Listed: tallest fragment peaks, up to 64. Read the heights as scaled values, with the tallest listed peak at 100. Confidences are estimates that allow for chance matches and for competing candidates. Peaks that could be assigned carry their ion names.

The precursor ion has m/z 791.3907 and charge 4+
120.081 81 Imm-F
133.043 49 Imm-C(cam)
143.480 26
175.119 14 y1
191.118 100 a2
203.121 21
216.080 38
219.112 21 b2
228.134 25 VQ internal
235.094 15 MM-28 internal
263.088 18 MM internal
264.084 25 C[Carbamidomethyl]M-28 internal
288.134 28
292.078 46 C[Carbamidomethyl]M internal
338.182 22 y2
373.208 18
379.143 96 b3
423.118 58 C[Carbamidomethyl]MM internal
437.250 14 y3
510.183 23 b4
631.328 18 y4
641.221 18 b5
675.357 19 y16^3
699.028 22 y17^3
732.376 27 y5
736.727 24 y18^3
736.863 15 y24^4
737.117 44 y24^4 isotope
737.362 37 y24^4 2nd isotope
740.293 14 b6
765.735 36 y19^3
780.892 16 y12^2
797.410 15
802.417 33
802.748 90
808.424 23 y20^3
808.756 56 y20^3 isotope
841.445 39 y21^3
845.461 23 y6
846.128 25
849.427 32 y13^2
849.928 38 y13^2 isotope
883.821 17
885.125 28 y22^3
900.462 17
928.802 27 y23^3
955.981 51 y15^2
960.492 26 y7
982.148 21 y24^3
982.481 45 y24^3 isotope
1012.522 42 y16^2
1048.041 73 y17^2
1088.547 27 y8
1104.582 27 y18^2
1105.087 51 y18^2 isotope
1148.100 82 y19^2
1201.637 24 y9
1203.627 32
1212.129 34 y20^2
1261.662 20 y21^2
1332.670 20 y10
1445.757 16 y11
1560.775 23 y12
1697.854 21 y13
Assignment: AFC[Carbamidomethyl]MMVQSLAINVHDLMLQDITH[Carbamidomethyl]VYR
Conf.: 90%
Modified residues: carbamidomethylation on C3 and carbamidomethylation on H23
Chemical formula: C138H220N38O39S4
Theoretical neutral mass: 3161.5283 Da
Backbone bonds with an ion: 23 of 25
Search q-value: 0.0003
Precursor neutral mass: 3161.534 Da

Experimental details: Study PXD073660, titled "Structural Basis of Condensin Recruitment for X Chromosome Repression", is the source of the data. Sample origin: Caenorhabditis elegans. The sample: treatment: BS3 cross-linking; dose: 0.5 mM BS3; extract: in-gel trypsin digest of cross-linked bands. Digestion was done with trypsin. Mass spectrometer: Orbitrap Ascend.